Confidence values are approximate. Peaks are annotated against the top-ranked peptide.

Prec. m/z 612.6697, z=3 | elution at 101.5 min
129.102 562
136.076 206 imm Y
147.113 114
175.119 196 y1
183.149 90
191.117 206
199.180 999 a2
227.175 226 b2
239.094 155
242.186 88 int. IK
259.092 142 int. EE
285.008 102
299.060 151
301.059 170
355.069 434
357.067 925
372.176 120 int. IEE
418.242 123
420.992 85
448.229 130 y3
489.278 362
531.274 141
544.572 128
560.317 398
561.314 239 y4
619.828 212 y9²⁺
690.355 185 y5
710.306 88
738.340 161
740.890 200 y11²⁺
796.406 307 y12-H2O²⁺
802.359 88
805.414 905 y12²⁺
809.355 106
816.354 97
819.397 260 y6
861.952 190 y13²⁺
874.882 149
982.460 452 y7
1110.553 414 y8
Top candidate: LIEEIKKYEELWSR [secure]
Modified residues: none; Chemical formula: C85H134N20O25; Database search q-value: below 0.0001; From protein: Cyclic-di-AMP phosphodiesterase (BATR1942_18350, A0ABM5M329); Precursor neutral mass: 1834.987 Da

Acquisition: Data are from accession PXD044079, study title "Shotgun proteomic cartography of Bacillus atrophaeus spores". This sample is of Bacillus atrophaeus ATCC 9372 origin. The sample: strain: ATCC 9372; material: spores; extract: SDS-PAGE single band, trypsin digest. Protease: trypsin. Data were collected on Q Exactive HF.